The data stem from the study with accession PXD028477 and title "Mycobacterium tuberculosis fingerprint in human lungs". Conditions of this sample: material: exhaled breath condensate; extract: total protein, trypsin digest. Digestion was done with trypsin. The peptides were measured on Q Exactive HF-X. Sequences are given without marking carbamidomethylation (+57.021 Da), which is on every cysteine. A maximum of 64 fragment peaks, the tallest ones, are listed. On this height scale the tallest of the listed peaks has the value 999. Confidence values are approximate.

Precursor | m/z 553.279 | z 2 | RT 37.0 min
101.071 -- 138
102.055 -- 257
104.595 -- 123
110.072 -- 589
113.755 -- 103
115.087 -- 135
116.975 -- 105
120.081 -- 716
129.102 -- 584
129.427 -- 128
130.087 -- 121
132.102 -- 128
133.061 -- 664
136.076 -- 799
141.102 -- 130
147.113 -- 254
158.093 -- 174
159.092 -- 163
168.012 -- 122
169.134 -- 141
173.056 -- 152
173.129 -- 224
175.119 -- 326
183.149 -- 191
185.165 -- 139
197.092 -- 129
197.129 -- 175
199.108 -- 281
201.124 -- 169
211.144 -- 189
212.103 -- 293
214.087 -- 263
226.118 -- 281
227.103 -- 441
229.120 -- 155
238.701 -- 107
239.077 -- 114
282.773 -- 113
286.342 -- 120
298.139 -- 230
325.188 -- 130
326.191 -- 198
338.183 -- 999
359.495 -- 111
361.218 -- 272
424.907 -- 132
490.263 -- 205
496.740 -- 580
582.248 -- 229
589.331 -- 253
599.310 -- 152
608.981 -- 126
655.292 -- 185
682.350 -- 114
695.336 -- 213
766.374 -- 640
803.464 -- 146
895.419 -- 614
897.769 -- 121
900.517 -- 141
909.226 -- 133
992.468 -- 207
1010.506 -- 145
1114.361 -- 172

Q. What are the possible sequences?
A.
- LPEALEDYR | 99%

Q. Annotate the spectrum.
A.
imm E: 102.055
imm Y: 136.076
y1-NH3: 158.093
y1: 175.119
a2: 183.149
b2: 211.144
internal-PEA: 298.139
y2: 338.183
y8^2+: 496.740
y4: 582.248
internal-PEALED: 655.292
y5: 695.336
y6: 766.374
y7: 895.419
y8: 992.468

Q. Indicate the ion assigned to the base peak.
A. The peak at m/z 338.183 is the ion y2, which here means the last 2 residues (YR), charge 1+.